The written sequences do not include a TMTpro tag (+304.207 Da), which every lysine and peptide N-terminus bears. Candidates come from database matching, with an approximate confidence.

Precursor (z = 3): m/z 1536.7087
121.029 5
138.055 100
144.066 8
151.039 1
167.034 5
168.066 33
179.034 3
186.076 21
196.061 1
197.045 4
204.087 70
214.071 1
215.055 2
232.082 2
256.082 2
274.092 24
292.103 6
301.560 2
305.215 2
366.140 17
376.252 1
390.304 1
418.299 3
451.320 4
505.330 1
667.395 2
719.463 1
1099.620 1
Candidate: none found
Precursor neutral mass: 4607.104 Da

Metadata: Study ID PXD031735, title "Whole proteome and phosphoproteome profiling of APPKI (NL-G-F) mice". The sample was sourced from Mus musculus. Sample details: material: brain. For digestion, trypsin was used. Mass spectrometer: Q Exactive HF. Fragmentation method: HCD.